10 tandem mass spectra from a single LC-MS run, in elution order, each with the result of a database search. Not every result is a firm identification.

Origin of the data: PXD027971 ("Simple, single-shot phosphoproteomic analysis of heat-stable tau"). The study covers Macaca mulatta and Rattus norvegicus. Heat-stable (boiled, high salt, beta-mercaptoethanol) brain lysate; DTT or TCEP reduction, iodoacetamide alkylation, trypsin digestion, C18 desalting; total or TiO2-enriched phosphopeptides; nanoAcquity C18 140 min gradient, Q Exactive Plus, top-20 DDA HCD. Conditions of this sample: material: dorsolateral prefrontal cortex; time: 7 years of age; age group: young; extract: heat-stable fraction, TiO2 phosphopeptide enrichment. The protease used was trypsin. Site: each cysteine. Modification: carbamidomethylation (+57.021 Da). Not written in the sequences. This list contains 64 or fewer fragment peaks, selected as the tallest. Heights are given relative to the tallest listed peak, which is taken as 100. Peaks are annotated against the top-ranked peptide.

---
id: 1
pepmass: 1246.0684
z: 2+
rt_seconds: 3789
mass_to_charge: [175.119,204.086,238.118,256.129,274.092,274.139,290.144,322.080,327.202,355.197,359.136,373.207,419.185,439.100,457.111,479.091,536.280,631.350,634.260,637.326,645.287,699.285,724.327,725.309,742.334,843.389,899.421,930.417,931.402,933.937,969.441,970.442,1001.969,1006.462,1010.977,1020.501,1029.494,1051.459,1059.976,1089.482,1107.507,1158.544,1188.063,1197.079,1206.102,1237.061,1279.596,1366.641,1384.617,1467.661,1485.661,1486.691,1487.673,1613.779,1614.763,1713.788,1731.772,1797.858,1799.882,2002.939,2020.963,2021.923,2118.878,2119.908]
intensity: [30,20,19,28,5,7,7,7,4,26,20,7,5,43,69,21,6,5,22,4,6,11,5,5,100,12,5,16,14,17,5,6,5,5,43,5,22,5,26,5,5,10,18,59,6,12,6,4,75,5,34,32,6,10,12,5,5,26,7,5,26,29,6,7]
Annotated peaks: y(1) +R 175.119; y(2) +D 290.144; y(3) +E 419.185; y(5) +PE 645.287; y(6) +P 742.334; y(7) +T 843.389; y(8) +S 930.417; y(9) +V 1029.494; y(10) +E 1158.544; y(12) +PE 1384.617; y(13) +T 1485.661; y(14) +K 1613.779; y(16) +PS 1797.858; y(16)(2+) 899.421; y(19)(2+) +PGS[Phospho] 1059.976; b(3) +ATT 274.139; b(4) +V 373.207; b(10) 1006.462; b(11) +T 1107.507; y(6)-18 724.327; y(6)-17 725.309; y(13)-18 1467.661; y(17)-98(2+) 933.937; y(19)-98 2020.963; y(19)-98(2+) 1010.977; y(19)-17(2+) 1051.459; b(3)-18 256.129; b(4)-18 355.197; b(11)-18 1089.482; b(17)-18 1731.772; p-98(2+) 1197.079; p-18(2+) 1237.061; internal-PGS[Phospho] 322.080; internal-KTP 327.202; internal-PGS[Phospho]PSK 634.260
Sequence: ATTVPGS[Phospho]PSKTPEEVSTPPEEDR, secure, 99%
Precursor error: +2.4 ppm
Matched intensity: 63%
Neutral mass: 2490.122 Da
Order not fixed by the main ion series: A1-T3, P5-S7, P8-S9, P12-E13, P19-E20

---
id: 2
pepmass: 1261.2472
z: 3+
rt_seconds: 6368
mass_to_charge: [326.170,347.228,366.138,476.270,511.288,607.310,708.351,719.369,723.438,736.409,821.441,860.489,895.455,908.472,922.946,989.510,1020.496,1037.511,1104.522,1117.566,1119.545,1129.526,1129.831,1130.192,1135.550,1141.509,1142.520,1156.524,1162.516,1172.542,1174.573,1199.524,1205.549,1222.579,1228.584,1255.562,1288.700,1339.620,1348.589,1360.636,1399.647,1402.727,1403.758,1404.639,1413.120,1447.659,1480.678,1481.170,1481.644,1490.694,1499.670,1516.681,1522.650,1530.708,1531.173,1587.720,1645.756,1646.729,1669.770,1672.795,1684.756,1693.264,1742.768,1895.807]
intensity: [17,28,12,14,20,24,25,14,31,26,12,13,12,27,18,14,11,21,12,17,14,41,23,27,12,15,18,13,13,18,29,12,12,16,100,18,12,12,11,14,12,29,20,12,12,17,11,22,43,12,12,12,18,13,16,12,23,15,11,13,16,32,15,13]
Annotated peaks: y(3) +SLK 347.228; y(4) +E 476.270; y(5) +M 607.310; y(6) +T 708.351; y(7) +L 821.441; y(8) +S 908.472; y(9) +E 1037.511; y(10) +H 1174.573; y(12) +GE 1360.636; y(13) +S 1447.659; b(5) 511.288; b(7) +LV 723.438; b(8) +H 860.489; b(13) 1402.727; y(9)-17 1020.496; y(14)-98 1516.681; y(20)-98(2+) 1141.509; y(24)-98(2+) 1348.589; y(30)-98(2+) 1693.264; p-98(3+) 1228.584; p-17(3+) 1255.562; internal-PDL 326.170
Sequence: VAKPDLVHQEAVDKEESYES[Phospho]SGEHESLTMESLK, uncertain, 55%; VAKPDLVHQEAVDKEESYESS[Phospho]GEHESLTMESLK, outside chance, 30%; VAKPDLVHQEAVDKEES[Phospho]YESSGEHESLTMESLK, outside chance, 15%
Localization is not certain.
Neutral mass: 3780.720 Da

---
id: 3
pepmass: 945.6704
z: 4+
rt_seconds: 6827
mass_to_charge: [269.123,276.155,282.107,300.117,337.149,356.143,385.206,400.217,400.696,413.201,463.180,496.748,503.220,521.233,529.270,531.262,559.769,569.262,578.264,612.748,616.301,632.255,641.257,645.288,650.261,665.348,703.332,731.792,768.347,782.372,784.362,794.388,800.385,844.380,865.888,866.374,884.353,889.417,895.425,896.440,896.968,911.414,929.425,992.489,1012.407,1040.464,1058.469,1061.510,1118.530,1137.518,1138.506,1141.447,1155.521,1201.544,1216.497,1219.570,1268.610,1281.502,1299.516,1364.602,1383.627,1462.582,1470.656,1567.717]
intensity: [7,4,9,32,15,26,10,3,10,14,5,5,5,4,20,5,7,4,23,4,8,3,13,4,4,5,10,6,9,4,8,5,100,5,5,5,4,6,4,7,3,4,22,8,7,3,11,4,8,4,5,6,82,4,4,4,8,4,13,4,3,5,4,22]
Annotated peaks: y(4) 529.270; y(5) +S 616.301; y(6) +S 703.332; y(7) +P 800.385; y(7)(2+) 400.696; y(8) +E 929.425; y(9) +E 1058.469; y(10) +P 1155.521; y(10)(2+) 578.264; y(11) +L 1268.610; y(12) +D 1383.627; y(13) +S 1470.656; y(14) +P 1567.717; y(14)(2+) 784.362; y(15)(2+) +Y 865.888; b(8) 884.353; b(9) +Q 1012.407; b(10) +E 1141.447; b(12) +TG 1299.516; b(13) +Y 1462.582; y(7)-18 782.372; y(8)-18 911.414; y(9)-18 1040.464; y(10)-18 1137.518; y(10)-18(2+) 569.262; b(3)-18 337.149; b(5)-98 521.233; b(12)-98 1201.544; b(12)-18 1281.502; b(13)-98 1364.602; internal-PSD-18 282.107; internal-PSD 300.117; internal-PEE 356.143; internal-LAQS 400.217; internal-PSDL 413.201; internal-YPSD 463.180
Sequence: EPQPS[Phospho]PPAQETGYSTLAQSYPSDLPEEPSSPQER, secure, 99%
Precursor error: +0.0 ppm
Matched intensity: 76%
Neutral mass: 3778.652 Da
Order not fixed by the main ion series: E1-A8, T11-G12, S14-S19, P31-R34

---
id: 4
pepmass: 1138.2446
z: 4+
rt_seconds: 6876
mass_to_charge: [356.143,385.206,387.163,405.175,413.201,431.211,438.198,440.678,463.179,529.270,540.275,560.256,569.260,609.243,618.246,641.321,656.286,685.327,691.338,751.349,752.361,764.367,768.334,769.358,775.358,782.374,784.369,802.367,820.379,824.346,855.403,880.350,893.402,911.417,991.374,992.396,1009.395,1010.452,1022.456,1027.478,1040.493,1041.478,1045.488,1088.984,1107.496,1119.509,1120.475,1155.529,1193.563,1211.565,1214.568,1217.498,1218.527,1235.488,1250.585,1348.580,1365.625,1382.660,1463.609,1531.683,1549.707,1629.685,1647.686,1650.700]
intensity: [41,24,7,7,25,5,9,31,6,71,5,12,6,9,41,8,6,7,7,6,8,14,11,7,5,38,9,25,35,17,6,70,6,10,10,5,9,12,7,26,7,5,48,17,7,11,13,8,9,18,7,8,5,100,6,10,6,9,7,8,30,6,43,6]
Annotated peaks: y(4) 529.270; y(7) +PSS[Phospho] 880.350; y(7)(2+) 440.678; y(8) +E 1009.395; y(10) +PE 1235.488; y(10)(2+) 618.246; y(11) +L 1348.580; y(12) +D 1463.609; y(14) +PS 1647.686; y(14)(2+) 824.346; b(3) +EFQ 405.175; b(6) +TGK 691.338; b(7) +E 820.379; b(9) +PQ 1045.488; b(20)(2+) 1120.475; y(6)-98 685.327; y(7)-98 782.374; y(8)-98 911.417; y(8)-18 991.374; y(10)-98(2+) 569.260; y(10)-18(2+) 609.243; y(11)-98 1250.585; y(12)-98 1365.625; y(14)-98 1549.707; y(14)-18 1629.685; y(14)-98(2+) 775.358; b(3)-18 387.163; b(7)-18 802.367; b(9)-18 1027.478; b(11)-98 1211.565; b(22)-18(2+) 1218.527; internal-PEE 356.143; internal-PSDL 413.201; internal-YPSD 463.179
Sequence: EFQTGKEPQPS[Phospho]PPAQETGYSTLAQSYPSDLPEEPSS[Phospho]PQER, favoured, 65%; EFQTGKEPQPS[Phospho]PPAQETGYSTLAQSYPSDLPEEPS[Phospho]SPQER, outside chance, 10%; EFQTGKEPQPSPPAQETGY[Phospho]STLAQSYPSDLPEEPSS[Phospho]PQER, outside chance, 5%; something unlisted, outside chance, 20%
Localization is not certain.
Neutral mass: 4548.949 Da

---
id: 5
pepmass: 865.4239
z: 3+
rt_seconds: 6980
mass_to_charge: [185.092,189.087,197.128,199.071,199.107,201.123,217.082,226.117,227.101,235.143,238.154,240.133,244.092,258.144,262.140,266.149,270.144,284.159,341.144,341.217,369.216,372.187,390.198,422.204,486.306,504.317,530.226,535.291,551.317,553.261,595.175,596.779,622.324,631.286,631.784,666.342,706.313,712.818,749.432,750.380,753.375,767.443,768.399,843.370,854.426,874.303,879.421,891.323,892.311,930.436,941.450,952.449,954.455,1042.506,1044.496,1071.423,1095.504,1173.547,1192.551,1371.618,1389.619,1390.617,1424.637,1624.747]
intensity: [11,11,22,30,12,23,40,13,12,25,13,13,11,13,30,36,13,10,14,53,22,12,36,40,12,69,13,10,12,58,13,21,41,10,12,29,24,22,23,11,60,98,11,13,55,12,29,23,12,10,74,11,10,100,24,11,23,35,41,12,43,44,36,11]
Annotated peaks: y(3) +M[Oxidation]QK 422.204; y(4) +I 535.291; y(5) +S 622.324; y(6) +Q 750.380; y(7) +E 879.421; y(9) +TD 1095.504; y(10) +P 1192.551; y(10)(2+) 596.779; b(4) 504.317; y(2)-17 258.144; y(11)-98(2+) 631.286; y(12)-98 1424.637; y(12)-98(2+) 712.818; y(14)-98 1624.747; b(4)-18 486.306; a(2) 235.143; internal-PTA 270.144; y(11)-98(2+)+i 631.784
Sequence: VYKLPTAVSLYS[Phospho]PTDEQSIM[Oxidation]QK, probable, 90%; VYKLPTAVS[Phospho]LYSPTDEQSIM[Oxidation]QK, outside chance, 10%
Localization is not certain.
Precursor error: +4.3 ppm
Matched intensity: 26%
Neutral mass: 2593.250 Da
Order not fixed by the main ion series: V1-L4, P5-S12, T14-D15, M20-K22

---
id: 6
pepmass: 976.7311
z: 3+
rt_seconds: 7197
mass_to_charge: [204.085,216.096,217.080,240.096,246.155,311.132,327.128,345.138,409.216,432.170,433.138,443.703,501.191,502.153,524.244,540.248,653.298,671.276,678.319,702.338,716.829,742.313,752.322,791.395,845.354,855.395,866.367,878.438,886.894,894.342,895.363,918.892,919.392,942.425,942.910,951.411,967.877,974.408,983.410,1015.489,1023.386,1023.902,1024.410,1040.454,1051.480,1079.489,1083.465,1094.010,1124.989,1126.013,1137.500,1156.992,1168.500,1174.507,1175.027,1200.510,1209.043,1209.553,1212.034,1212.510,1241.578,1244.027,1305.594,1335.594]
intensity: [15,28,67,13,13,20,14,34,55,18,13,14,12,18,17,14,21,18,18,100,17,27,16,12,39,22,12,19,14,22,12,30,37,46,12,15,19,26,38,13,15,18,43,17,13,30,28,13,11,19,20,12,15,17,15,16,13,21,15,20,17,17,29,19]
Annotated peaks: y(3) +FSR 409.216; y(4) +D 524.244; y(5) +M[Oxidation] 671.276; y(6) +A 742.313; y(7) +L 855.395; y(8) +S 942.425; y(9) +H 1079.489; y(9)(2+) 540.248; y(11) +PE 1305.594; y(11)(2+) 653.298; b(2) +SE 217.080; b(3) +Q 345.138; b(4) +S 432.170; y(6)-64 678.319; y(7)-64 791.395; y(9)-64 1015.489; y(11)-64 1241.578; y(13)-98(2+) 752.322; y(17)-17(2+) 1023.386; b(3)-18 327.128; b(5)-18 501.191
Sequence: SEQSSM[Oxidation]SIEFGQES[Phospho]PEHSLAM[Oxidation]DFSR, probable, 95%
Precursor error: +3.0 ppm
Matched intensity: 36%
Neutral mass: 2927.171 Da
Order not fixed by the main ion series: S1-E2, S5-S14, P15-E16, F23-R25

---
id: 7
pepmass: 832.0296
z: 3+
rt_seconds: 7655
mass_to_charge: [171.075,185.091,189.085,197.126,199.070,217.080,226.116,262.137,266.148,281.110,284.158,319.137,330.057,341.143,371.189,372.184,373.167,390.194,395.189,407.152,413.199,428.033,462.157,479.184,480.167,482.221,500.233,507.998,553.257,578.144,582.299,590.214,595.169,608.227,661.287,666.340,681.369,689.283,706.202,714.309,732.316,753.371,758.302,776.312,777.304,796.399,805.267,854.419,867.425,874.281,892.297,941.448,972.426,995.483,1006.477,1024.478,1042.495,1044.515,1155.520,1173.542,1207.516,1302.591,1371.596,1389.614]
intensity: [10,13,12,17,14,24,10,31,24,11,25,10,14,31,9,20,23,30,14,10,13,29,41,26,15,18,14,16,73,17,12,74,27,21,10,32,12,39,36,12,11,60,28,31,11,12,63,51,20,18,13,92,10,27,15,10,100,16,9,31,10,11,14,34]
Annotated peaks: y(2) +DK 262.137; y(3) +Q 390.194; y(4) +Y 553.257; y(5) +L 666.340; y(6) +S 753.371; y(7) +T 854.419; y(8) +S 941.448; y(9) +T 1042.495; y(10) +M 1173.542; y(12) +SE 1389.614; b(5) 595.169; y(3)-18 372.184; y(3)-17 373.167; y(9)-18 1024.478; y(10)-18 1155.520; y(12)-18 1371.596; b(2)-17 199.070; b(5)-17 578.144; b(6)-17 706.202; b(7)-17 805.267; b(8)-17 892.297; internal-TS-18 171.075; internal-SP 185.091; internal-TS 189.085; internal-PV 197.126; internal-SE 217.080; internal-VSP-18 266.148; internal-VSP 284.158; internal-PDQ 341.143; internal-SPVS 371.189; internal-YQD 407.152; internal-PVSE 413.199
Sequence: QSS[Phospho]PDQVSPVSEMTSTSLYQDK, probable, 90%; QS[Phospho]SPDQVSPVSEMTSTSLYQDK, outside chance, 5%
Localization is not certain.
Precursor error: +2.1 ppm
Matched intensity: 61%
Neutral mass: 2493.067 Da
Order not fixed by the main ion series: Q1-D5, Q6-V10, S11-E12, D21-K22

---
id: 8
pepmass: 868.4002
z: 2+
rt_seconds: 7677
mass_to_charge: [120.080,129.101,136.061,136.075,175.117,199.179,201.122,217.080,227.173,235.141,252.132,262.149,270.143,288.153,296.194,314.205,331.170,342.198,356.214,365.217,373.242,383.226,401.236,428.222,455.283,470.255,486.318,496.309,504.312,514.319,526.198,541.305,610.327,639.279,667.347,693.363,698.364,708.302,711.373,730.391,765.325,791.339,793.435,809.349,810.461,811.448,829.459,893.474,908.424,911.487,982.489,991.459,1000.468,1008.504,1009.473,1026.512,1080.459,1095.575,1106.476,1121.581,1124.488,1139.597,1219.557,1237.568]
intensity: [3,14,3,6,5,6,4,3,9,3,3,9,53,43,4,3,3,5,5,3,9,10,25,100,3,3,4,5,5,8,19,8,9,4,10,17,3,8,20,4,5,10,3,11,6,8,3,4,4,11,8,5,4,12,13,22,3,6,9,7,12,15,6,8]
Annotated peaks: y(1) +R 175.117; y(2) +S 262.149; y(4) +PS[Phospho] 526.198; y(5) +I 639.279; b(3) +SSL 288.153; b(4) +L 401.236; b(5) +L 514.319; b(7) +DT 730.391; b(8) +V 829.459; y(3)-98 331.170; y(4)-98 428.222; y(5)-98 541.305; y(6)-98 708.302; y(7)-98 809.349; y(8)-98 908.424; y(10)-98 1124.488; y(11)-98 1237.568; b(3)-18 270.143; b(4)-18 383.226; b(5)-18 496.309; b(8)-18 811.448; a(4) 373.242; internal-LL-28 199.179; internal-SL 201.122; internal-DT 217.080; internal-LL 227.173; internal-SLL-18 296.194; internal-SLL 314.205; internal-LLD 342.198; internal-LLLD 455.283
Sequence: SSLLLDTVTS[Phospho]IPS[Phospho]SR, probable, 85%; SSLLLDTVTS[Phospho]IPSS[Phospho]R, outside chance, 10%; SSLLLDTVT[Phospho]SIPS[Phospho]SR, outside chance, 5%
Localization is not certain.
Precursor error: +0.9 ppm
Matched intensity: 61%
Neutral mass: 1734.786 Da
Order not fixed by the main ion series: S1-L3, D6-T7, T9-S10, P12-S13

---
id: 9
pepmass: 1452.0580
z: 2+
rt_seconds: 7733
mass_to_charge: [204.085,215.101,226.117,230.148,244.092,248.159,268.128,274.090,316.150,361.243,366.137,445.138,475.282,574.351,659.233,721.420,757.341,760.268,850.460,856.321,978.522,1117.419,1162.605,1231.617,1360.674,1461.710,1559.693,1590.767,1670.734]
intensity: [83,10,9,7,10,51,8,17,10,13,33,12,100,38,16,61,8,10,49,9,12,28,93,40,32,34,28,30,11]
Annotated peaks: y(2) +TK 248.159; y(3) +I 361.243; y(4) +N 475.282; y(5) +V 574.351; y(6) +F 721.420; y(7) +E 850.460; y(8) +Q 978.522; y(10) +PS 1162.605; y(13) +TES[Phospho] 1559.693; b(2) +DV 215.101; y(2)-18 230.148; y(11)-98 1231.617; y(12)-98 1360.674; y(13)-98 1461.710; y(14)-98 1590.767; y(14)-18 1670.734; b(6)-98 659.233; b(7)-98 760.268; internal-NE 244.092
Sequence: DVMS[Phospho]DETNNEETES[Phospho]PSQEFVNITK, probable, 85%; DVMSDET[Phospho]NNEETES[Phospho]PSQEFVNITK, outside chance, 15%
Localization is not certain.
Precursor error: -4.3 ppm
Matched intensity: 75%
Neutral mass: 2902.101 Da
Order not fixed by the main ion series: D1-V2, M3-E11, T12-S14, P15-S16, T23-K24

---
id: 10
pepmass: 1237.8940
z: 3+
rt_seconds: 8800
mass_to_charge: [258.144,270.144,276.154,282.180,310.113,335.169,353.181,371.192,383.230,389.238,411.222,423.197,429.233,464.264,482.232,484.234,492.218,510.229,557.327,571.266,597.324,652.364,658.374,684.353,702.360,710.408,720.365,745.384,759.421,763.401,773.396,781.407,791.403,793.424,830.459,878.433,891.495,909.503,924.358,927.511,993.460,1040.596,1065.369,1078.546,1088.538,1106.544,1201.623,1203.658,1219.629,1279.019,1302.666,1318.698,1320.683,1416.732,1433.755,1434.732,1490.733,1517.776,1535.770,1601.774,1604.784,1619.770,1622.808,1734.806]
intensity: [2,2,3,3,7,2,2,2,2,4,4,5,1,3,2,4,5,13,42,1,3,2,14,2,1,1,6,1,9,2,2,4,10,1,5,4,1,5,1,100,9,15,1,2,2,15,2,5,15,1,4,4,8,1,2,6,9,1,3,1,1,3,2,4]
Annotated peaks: y(2) +EK 276.154; y(3) +L 389.238; y(5) +PA 557.327; y(6) +T 658.374; y(7) +T 759.421; y(8) +A 830.459; y(9) +P 927.511; y(9)(2+) 464.264; y(10) +L 1040.596; y(11) +Y 1203.658; y(14) +GDD 1490.733; y(15) +E 1619.770; y(16) +D 1734.806; b(3) +GHD 310.113; b(4) +L 423.197; b(5) +S 510.229; b(7) +PL 720.365; b(8) +A 791.403; b(9) +S 878.433; b(10) +D 993.460; b(11) +I 1106.544; b(12) +L 1219.629; b(13) +T 1320.683; b(15) +NT 1535.770; b(16) +S 1622.808; y(2)-18 258.144; y(9)-18 909.503; y(15)-18 1601.774; b(5)-18 492.218; b(7)-18 702.360; b(8)-18 773.396; b(11)-18 1088.538; b(12)-18 1201.623; b(13)-18 1302.666; b(16)-18 1604.784; a(5) 482.232; a(11) 1078.546; internal-PAT 270.144; internal-PLA 282.180; internal-PATT 371.192; internal-LPAT 383.230; internal-PALE 411.222; internal-SDIL 429.233; internal-PLASDI 597.324
Sequence: GHDLSPLASDILTNTSGS[Phospho]MDEGDDYLPATTPALEK, uncertain, 60%; GHDLSPLASDILTNTS[Phospho]GSMDEGDDYLPATTPALEK, outside chance, 35%
Localization is not certain.
Neutral mass: 3710.660 Da